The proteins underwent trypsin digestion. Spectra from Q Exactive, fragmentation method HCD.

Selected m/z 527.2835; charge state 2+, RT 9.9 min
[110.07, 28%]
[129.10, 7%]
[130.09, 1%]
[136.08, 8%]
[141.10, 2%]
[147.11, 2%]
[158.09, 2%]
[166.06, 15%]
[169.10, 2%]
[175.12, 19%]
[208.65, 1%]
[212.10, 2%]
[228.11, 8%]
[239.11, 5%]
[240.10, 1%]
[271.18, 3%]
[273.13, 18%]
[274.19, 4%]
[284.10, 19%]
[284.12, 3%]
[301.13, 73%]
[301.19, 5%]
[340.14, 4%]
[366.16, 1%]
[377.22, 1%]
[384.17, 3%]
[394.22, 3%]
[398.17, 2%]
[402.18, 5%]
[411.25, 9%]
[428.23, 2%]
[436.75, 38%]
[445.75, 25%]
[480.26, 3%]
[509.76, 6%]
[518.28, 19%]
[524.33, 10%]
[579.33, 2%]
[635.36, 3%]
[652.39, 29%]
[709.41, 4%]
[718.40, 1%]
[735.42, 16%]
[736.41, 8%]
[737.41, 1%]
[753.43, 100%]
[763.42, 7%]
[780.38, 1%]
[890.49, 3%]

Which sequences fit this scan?
YHTQIHVR, 0.99

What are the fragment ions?
mz,ion
175.12,y_1
274.19,y_2
411.25,y_3
524.33,y_4
652.39,y_5
753.43,y_6
377.22,y_6++
890.49,y_7
445.75,y_7++
301.13,b_2
402.18,b_3
780.38,b_6
158.09,y_1-NH3
394.22,y_3-NH3
635.36,y_5-NH3
735.42,y_6-H2O
736.41,y_6-NH3
436.75,y_7-H2O++
384.17,b_3-H2O
273.13,a_2
518.28,parent-H2O++
239.11,internal HT
480.26,internal HTQI
110.07,Imm-H
136.08,Imm-Y

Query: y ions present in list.
y1, y2, y3, y4, y5, y6 and y7.

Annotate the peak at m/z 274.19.
The peak at m/z 274.19 is y_2: the last 2 residues (VR), charge 1+.